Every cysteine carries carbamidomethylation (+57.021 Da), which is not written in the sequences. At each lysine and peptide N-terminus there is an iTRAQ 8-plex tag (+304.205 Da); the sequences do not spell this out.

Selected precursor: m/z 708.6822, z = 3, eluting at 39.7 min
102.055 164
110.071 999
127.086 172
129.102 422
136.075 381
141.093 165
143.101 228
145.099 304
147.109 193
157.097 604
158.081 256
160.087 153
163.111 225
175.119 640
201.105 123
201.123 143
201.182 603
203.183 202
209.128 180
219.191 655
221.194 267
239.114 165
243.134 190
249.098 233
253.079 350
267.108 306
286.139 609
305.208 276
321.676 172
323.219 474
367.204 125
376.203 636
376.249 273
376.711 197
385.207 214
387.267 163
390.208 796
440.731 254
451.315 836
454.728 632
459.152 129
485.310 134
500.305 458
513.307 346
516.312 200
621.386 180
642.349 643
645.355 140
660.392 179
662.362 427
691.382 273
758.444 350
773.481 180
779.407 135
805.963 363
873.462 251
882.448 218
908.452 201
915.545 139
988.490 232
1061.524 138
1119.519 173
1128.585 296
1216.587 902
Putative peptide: AHEHEPMDDLEEIVR - 0.99
Formula: C83[13C]7H142N25[15N]O31S
Mass error: -0.6 ppm
Intensity explained: 37%
Cleavages seen: 13 of 14
Taxon: Penaeus vannamei
Stretches of unproven order: I13-V14
Peak identities: 102.06 [imm. E] | 110.07 [imm. H] | 175.12 [y1] | 321.68 [b3^2] | 376.25 [b1] | 387.27 [y3] | 390.21 [b4^2] | 454.73 [b5^2] | 459.15 [int PMDD] | 485.31 [a2] | 513.31 [b2] | 516.31 [y4] | 642.35 [b3] | 645.36 [y5] | 758.44 [y6] | 779.41 [b4] | 873.46 [y7] | 908.45 [b5] | 988.49 [y8] | 1119.52 [y9] | 1216.59 [y10]

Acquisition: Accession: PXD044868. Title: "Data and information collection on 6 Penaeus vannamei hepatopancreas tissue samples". Species: Penaeus vannamei. Digest: trypsin. Recorded on Q Exactive HF.